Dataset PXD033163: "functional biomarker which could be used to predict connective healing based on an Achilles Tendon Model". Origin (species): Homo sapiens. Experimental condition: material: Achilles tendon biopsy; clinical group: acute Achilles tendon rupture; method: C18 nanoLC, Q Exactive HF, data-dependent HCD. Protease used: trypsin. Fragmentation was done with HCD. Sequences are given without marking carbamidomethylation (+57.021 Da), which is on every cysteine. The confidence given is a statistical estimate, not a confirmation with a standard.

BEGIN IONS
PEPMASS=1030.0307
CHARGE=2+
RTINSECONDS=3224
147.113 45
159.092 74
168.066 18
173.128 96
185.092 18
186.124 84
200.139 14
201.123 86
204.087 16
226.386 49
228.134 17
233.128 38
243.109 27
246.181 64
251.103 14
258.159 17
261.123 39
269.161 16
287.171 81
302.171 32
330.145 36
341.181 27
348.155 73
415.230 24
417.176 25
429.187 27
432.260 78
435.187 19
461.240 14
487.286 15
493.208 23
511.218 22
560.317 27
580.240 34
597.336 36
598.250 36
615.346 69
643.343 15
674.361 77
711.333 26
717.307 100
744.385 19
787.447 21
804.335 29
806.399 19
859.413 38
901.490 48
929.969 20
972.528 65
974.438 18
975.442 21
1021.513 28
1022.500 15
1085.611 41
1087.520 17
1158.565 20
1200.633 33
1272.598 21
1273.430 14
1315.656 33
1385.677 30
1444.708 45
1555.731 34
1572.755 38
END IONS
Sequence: SLTGKQEDDLANINQWVK, 99%
Modified residues: none
Molecular formula: C89H143N25O31
Monoisotopic mass: 2058.0382 Da
Mass error: +4.2 ppm
Bonds covered: 15 of 17
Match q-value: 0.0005
Protein: Alpha-2-antiplasmin (SERPINF2, P08697)
Position in protein: 192-209
Species: Homo sapiens
Observed mass: 2058.047 Da
Termini: one end was not made by the enzyme
Order not fixed by the main ion series: S1-L2, G4-K5
Peak labels: {"y_1 +K": 147.113, "y_2 +V": 246.181, "y_3 +W": 432.260, "y_4 +Q": 560.317, "y_5 +N": 674.361, "y_6 +I": 787.447, "y_7 +N": 901.490, "y_8 +A": 972.528, "y_9 +L": 1085.611, "y_10 +D": 1200.633, "y_11 +D": 1315.656, "y_12 +E": 1444.708, "y_13 +Q": 1572.755, "y_16++ +TGK": 929.969, "b_2 +SL": 201.123, "b_3 +T": 302.171, "b_5 +GK": 487.286, "b_6 +Q": 615.346, "b_7 +E": 744.385, "b_8 +D": 859.413, "b_9 +D": 974.438, "b_10 +L": 1087.520, "b_11 +A": 1158.565, "b_12 +N": 1272.598, "b_13 +I": 1385.677, "y_3-NH3": 415.230, "y_13-NH3": 1555.731, "b_4-H2O": 341.181, "b_6-H2O": 597.336, "a_2": 173.128, "precursor-NH3++": 1021.513, "internal-GK": 186.124, "internal-NI-CO": 200.139, "internal-NI": 228.134, "internal-NQ": 243.109, "internal-TGK-H2O": 269.161, "internal-TGK": 287.171, "internal-NQW": 429.187, "imm W": 159.092, "b_9 isotope": 975.442}